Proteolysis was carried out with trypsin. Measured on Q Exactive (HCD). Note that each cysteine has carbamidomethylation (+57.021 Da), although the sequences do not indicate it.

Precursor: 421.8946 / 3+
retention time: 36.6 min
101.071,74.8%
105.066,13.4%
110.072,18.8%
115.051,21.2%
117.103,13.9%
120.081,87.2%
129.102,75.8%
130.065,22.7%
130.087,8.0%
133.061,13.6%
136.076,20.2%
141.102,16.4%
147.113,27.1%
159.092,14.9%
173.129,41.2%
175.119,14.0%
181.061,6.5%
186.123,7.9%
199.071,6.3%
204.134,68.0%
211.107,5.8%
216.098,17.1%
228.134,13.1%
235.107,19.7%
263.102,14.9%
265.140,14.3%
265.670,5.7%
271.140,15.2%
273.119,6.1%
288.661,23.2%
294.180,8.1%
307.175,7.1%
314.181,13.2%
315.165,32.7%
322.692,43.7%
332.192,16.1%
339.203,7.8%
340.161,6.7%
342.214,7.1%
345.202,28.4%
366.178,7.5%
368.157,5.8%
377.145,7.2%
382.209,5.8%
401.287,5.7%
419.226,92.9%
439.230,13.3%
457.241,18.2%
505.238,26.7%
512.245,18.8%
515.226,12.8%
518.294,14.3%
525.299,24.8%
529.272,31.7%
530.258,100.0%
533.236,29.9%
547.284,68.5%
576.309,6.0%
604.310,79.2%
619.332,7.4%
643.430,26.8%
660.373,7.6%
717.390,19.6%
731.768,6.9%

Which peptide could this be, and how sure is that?
VK[GG]DFLQSQGK, probability 99%

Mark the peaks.
mz,ion
147.11,y1
204.13,y2
332.19,y3
419.23,y4
547.28,y5
660.37,y6
342.21,b2
457.24,b3
604.31,b4
717.39,b5
129.10,y1-H2O
130.09,y1-NH3
186.12,y2-H2O
314.18,y3-H2O
315.17,y3-NH3
529.27,y5-H2O
530.26,y5-NH3
265.14,y5-H2O++
439.23,b3-H2O
216.10,QS internal
235.11,DF-CO internal
263.10,DF internal
273.12,SQG internal
505.24,K[GG]DF internal
101.07,Imm-Q
120.08,Imm-F

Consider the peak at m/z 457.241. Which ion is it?
Identity of m/z 457.241: b3 - the first 3 residues (VKD), charge 1+.